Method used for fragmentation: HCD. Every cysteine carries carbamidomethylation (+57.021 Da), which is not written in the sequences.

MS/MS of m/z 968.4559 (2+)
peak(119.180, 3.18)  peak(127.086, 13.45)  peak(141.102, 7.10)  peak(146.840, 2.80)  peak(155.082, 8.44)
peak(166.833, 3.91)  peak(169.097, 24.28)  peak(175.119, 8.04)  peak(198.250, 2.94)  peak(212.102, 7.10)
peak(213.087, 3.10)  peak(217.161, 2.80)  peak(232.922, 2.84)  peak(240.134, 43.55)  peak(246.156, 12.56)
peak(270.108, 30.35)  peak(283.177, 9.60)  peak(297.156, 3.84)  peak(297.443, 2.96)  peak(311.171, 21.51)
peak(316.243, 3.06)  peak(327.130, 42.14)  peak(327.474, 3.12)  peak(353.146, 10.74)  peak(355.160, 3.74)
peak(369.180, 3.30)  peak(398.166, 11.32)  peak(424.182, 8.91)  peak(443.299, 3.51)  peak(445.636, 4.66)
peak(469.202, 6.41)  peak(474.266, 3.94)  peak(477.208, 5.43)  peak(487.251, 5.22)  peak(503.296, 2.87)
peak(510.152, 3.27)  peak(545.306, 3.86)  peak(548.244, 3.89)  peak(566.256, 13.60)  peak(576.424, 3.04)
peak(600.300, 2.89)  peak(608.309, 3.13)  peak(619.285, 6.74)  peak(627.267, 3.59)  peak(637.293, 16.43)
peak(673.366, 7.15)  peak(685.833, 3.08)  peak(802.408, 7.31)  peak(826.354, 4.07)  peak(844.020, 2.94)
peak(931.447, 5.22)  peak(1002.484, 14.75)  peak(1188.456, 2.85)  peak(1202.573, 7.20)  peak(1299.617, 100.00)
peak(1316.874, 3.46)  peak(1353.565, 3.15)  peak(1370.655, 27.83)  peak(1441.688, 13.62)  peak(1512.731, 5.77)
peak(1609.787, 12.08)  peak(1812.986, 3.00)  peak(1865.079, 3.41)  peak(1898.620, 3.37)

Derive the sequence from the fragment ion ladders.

Precursor m/z = 968.4559, charge = 2+, neutral mass = 1934.897 Da.

y-ion series, C-terminus onward, starting at 19.018 (water plus a proton):
y1 175.119: +156.101 = R
y2 246.156: +71.037 = A
y4 474.266: +228.110 = a mass that would fit D + L/I, or E + V, or M + P
y5 545.306: +71.040 = A
y6 673.366: +128.060 = Q
y7 802.408: +129.042 = E
y8 931.447: +129.039 = E
y9 1002.484: +71.037 = A
y11 1202.573: +200.089 = a mass that would fit A + E
y12 1299.617: +97.044 = P
y13 1370.655: +71.038 = A
y14 1441.688: +71.033 = A
y15 1512.731: +71.043 = A
y16 1609.787: +97.056 = P
Mass difference, last y ion to MH+: 326.12 = perhaps Y + Y

b ions: N-terminus first, starting mass one proton (1.007):
b2 155.082: +154.075 = a mass that would fit G + P
b3 212.102: +57.020 = G
b4 327.130: +115.028 = D
b5 424.182: +97.052 = P
b7 566.256: +142.074 = perhaps A + A
b8 637.293: +71.037 = A

That gives [154.075]GDPAAAP[200.089]AEEQA[228.110]AR; these steps do not settle the rest.

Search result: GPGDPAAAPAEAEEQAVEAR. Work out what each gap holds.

154.075 = GP (calculated 154.074)
200.089 = AE (calculated 200.080)
228.110 = VE (calculated 228.111)
The peptide's calculated mass is 1934.897 Da.

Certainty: 0.99
Assigned peaks:
127.086 → a2
141.102 → int PA-CO
155.082 → b2
169.097 → int PA
175.119 → y1
212.102 → b3
213.087 → int DP
240.134 → int PAA
246.156 → y2
270.108 → int PGD
311.171 → int PAAA
327.130 → b4
355.160 → int DPAA
424.182 → b5
474.266 → y4
477.208 → b6-H2O
545.306 → y5
548.244 → b7-H2O
566.256 → b7
619.285 → b8-H2O
637.293 → b8
673.366 → y6
685.833 → y13²⁺
802.408 → y7
931.447 → y8
1002.484 → y9
1202.573 → y11
1299.617 → y12
1370.655 → y13
1441.688 → y14
1512.731 → y15
1609.787 → y16